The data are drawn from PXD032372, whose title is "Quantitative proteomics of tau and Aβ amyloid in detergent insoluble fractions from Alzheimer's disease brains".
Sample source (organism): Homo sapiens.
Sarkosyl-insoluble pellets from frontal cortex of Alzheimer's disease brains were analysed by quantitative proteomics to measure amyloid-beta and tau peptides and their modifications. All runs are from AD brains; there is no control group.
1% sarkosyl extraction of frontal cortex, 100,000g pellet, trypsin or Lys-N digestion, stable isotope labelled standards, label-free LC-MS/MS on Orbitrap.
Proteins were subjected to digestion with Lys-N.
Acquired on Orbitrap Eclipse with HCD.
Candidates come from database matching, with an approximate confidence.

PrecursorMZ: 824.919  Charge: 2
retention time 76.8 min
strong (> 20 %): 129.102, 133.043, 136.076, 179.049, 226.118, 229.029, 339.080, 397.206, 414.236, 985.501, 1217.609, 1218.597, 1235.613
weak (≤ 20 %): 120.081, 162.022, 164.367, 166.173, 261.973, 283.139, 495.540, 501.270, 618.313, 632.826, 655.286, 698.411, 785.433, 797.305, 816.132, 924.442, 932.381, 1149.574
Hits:
* KLAGAWASEAYSPQGL, 90%
Mods: none; Molecular formula: C75H113N19O23; Intensity explained: 53%; Cleavages seen: 5 of 15; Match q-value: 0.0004
Peak identities: 414.236 y4 | 501.270 y5 | 698.411 b7 | 785.433 b8 | 985.501 b10 | 1235.613 b12 | 618.313 b12^2 | 397.206 y4-NH3 | 1217.609 b12-H2O | 1218.597 b12-NH3 | 226.118 internal-PQ | 283.139 internal-PQG | 136.076 immonium Y